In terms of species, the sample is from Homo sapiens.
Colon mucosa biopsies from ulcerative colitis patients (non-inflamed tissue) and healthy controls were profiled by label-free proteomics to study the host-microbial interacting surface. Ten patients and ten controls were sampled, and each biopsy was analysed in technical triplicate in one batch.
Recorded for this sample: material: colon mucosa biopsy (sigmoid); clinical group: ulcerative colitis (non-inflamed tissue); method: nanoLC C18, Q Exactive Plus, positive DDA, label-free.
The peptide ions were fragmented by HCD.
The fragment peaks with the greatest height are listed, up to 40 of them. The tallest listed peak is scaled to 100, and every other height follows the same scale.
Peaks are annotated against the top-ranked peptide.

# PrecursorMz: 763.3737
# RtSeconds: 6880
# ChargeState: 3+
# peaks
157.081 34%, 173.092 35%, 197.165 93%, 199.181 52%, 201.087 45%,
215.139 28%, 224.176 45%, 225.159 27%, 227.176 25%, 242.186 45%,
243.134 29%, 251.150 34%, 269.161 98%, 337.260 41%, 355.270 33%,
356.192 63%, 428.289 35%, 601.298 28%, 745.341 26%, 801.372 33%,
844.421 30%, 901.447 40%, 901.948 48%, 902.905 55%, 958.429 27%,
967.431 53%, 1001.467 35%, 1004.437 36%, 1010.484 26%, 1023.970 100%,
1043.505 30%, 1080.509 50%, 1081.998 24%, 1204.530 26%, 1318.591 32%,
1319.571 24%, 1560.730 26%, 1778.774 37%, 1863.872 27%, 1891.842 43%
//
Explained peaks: 199.181 -> internal-LL-28, 215.139 -> internal-LE-28, 224.176 -> b2-18, 225.159 -> b2-17, 227.176 -> internal-LL, 242.186 -> b2, 243.134 -> internal-LE, 251.150 -> y2-18, 269.161 -> y2, 337.260 -> b3-18, 355.270 -> b3, 356.192 -> y3, 745.341 -> y13^2+, 844.421 -> b15^2+, 901.447 -> b16^2+, 901.948 -> b16^2+ isotope, 902.905 -> y16^2+, 958.429 -> y17-18^2+, 967.431 -> y17^2+, 1001.467 -> b18-18^2+, 1004.437 -> y9, 1010.484 -> b18^2+, 1023.970 -> y18^2+, 1080.509 -> y19^2+
Best hit: KLLEGEESRLESGMQNMSIH 99%
PTMs: none | Elemental formula: C94H158N28O34S2 | Calculated mass: 2287.0937 Da | Mass error: +2.4 ppm | Intensity explained: 65% | Backbone bonds with an ion: 10 of 19 | Observed mass: 2287.099 Da